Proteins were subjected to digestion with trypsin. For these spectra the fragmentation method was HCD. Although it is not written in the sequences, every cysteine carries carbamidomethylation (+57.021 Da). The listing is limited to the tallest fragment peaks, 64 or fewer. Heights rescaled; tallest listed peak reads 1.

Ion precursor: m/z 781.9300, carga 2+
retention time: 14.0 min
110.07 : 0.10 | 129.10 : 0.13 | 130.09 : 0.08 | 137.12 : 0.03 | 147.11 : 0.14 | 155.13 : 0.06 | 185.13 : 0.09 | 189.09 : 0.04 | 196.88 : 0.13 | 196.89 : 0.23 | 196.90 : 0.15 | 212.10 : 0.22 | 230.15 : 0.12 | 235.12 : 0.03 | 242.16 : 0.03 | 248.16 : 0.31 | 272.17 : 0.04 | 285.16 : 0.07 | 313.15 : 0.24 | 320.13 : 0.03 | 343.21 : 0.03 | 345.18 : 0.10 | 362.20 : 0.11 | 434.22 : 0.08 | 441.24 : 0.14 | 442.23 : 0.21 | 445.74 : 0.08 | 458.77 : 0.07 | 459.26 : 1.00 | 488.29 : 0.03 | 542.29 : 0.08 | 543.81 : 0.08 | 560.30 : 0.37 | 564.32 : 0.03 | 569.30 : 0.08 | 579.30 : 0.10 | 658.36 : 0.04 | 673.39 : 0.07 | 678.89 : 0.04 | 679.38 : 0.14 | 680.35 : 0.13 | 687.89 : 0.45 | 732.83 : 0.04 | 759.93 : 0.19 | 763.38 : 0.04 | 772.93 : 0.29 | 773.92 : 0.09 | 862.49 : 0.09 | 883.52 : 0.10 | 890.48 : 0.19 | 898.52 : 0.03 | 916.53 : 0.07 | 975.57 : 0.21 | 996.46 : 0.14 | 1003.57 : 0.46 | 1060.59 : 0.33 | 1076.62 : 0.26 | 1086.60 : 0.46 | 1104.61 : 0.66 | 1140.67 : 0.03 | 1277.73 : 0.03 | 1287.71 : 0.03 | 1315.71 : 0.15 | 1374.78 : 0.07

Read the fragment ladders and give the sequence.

From precursor m/z 781.9300 and charge 2+, the neutral mass comes to 1561.845 Da.

y ladder from the C-terminus, baseline water + proton = 19.018:
y1 147.11: +128.09 = K
y2 248.16: +101.05 = T
y3 362.20: +114.04 = N
y4 459.26: +97.06 = P
y5 560.30: +101.04 = T
y6 673.39: +113.09 = L/I
y8 883.52: +210.13 = a gap, perhaps L/I + P
y10 1140.67: +257.15 = a gap, perhaps E + K, or R + T
y11 1277.73: +137.06 = H
y12 1374.78: +97.05 = P
MH+ - last y ion: 188.07 = a gap, perhaps G + M, or S + T

The b series is read from the N-terminus and starts from a proton (1.007):
b2 189.09: +188.08 = a gap, perhaps S + T
b ion 579.30: +390.21 = a gap of unknown composition
b ion 680.35: +101.05 = T
b ion 890.48: +210.13 = a gap, perhaps L/I + P
b ion 1003.57: +113.09 = L/I
b ion 1104.61: +101.04 = T
b ion 1315.71: +211.10 = a gap, perhaps N + P
Difference between MH+ less water and the last b ion: 229.13 = a gap, perhaps K + T

Across the two ladders, b 579.30 to the complement of y 1140.67: 156.11 = R

The steps fix [gap 188.08]PHRT[gap 210.13]LTPNTK, where a mass stands for residues that they leave open. L = Leu or Ile.

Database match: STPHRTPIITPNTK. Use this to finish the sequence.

The gap of 188.08 is ST, calculated 188.080.
The gap of 210.13 is PI, calculated 210.137.
Total: 1561.858 Da calculated, 1561.845 Da from the precursor.

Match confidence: fairly high
Assigned peaks: [(110.07, "Imm-H"), (129.10, "y(1)-H2O"), (130.09, "y(1)-NH3"), (147.11, "y(1)"), (189.09, "b(2)"), (212.10, "int. PN"), (230.15, "y(2)-H2O"), (235.12, "int. PH"), (248.16, "y(2)"), (313.15, "int. TPN"), (345.18, "y(3)-NH3"), (362.20, "y(3)"), (441.24, "y(4)-H2O"), (442.23, "y(4)-NH3"), (445.74, "b(8)++"), (459.26, "y(4)"), (542.29, "y(5)-H2O"), (543.81, "b(10)-H2O++"), (560.30, "y(5)"), (579.30, "b(5)"), (658.36, "b(12)++"), (673.39, "y(6)"), (678.89, "y(12)-H2O++"), (679.38, "y(12)-NH3++"), (680.35, "b(6)"), (687.89, "y(12)++"), (772.93, "precursor-H2O++"), (862.49, "a(8)"), (883.52, "y(8)"), (890.48, "b(8)"), (975.57, "a(9)"), (1003.57, "b(9)"), (1076.62, "a(10)"), (1086.60, "b(10)-H2O"), (1104.61, "b(10)"), (1140.67, "y(10)"), (1277.73, "y(11)"), (1287.71, "a(12)"), (1315.71, "b(12)"), (1374.78, "y(12)")]